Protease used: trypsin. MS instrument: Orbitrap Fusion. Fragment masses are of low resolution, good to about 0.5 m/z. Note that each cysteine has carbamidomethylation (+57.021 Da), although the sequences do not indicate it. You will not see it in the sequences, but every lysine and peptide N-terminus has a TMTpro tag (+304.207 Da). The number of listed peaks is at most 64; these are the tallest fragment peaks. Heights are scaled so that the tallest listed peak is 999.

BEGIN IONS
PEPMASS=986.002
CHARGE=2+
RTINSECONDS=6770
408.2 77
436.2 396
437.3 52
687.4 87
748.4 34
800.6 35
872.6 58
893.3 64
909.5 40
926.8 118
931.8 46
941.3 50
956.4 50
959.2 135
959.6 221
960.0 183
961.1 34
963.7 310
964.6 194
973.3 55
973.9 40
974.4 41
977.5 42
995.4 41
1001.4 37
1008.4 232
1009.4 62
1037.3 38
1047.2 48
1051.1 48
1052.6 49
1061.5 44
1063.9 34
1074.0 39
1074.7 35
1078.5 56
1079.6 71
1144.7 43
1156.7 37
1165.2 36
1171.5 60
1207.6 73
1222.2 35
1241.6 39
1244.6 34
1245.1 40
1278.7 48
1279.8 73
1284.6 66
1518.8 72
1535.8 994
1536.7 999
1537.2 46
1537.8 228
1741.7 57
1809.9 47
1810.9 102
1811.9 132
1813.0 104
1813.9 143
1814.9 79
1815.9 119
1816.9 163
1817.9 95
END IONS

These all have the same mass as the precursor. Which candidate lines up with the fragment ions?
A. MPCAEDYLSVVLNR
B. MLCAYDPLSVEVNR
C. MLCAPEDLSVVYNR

A. b and y ions matched: 12 for A, 2 for B and 2 for C.

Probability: 0.99
Matched peaks: [(408.2, "a1"), (436.2, "b1"), (437.3, "b1 isotope"), (687.4, "y6"), (800.6, "y7"), (893.3, "b5"), (963.7, "y8"), (964.6, "y8 isotope"), (1008.4, "b6"), (1009.4, "b6 isotope"), (1061.5, "y9-NH3"), (1078.5, "y9"), (1171.5, "b7"), (1207.6, "y10"), (1278.7, "y11"), (1284.6, "b8"), (1518.8, "y13-NH3"), (1535.8, "y13"), (1536.7, "y13 isotope")]